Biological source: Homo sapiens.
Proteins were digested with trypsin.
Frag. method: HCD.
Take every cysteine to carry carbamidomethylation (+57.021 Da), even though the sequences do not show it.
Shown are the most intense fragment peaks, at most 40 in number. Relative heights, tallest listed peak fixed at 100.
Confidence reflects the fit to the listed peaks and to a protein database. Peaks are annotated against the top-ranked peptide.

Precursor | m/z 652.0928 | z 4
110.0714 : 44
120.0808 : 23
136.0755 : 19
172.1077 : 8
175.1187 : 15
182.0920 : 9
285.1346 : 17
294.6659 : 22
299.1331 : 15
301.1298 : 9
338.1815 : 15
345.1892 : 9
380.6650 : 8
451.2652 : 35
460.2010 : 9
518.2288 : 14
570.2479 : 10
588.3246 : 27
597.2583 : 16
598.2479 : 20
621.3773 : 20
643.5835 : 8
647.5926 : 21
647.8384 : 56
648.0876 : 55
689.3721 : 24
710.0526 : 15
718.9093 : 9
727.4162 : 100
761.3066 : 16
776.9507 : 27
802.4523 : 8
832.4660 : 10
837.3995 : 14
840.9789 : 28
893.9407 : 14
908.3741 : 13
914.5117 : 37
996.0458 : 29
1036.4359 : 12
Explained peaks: 110.0714 (immonium H) | 120.0808 (immonium F) | 136.0755 (immonium Y) | 172.1077 (a2+) | 175.1187 (y1+) | 182.0920 (b2-H2O+) | 285.1346 (int. FH) | 294.6659 (y4++) | 299.1331 (b5-H2O++) | 301.1298 (int. HY) | 338.1815 (y2+) | 345.1892 (y5++) | 380.6650 (b6-H2O++) | 451.2652 (y3+) | 460.2010 (b4-H2O+) | 518.2288 (b8-H2O++) | 588.3246 (y4+) | 597.2583 (b5-H2O+) | 598.2479 (b5-NH3+) | 621.3773 (y10++) | 647.5926 (p-H2O++++) | 647.8384 (p-NH3++++) | 648.0876 (p-NH3++++ M+1) | 689.3721 (y5+) | 710.0526 (y17+++) | 718.9093 (y12-NH3++) | 727.4162 (y12++) | 761.3066 (b6-NH3+) | 776.9507 (y13++) | 802.4523 (y6+) | 832.4660 (y14-NH3++) | 837.3995 (b14-NH3++) | 840.9789 (y14++) | 893.9407 (b15-NH3++) | 908.3741 (b7-NH3+) | 914.5117 (y15++) | 996.0458 (y16++) | 1036.4359 (b8-NH3+)
Ranking:
#1 QAMFHYFQVPDRLGILTHLYR (near certain, 99%)
Modifications: none
Molecular formula: C122H181N33O29S
Theoretical neutral mass: 2604.3424 Da
Precursor error: -0.1 ppm
Intensity explained: 98%
Cleavages seen: 13 of 20
Source protein: N-acetyl-D-glucosamine kinase (NAGK, Q9UJ70)
Location: 186-206
Measured neutral mass: 2604.342 Da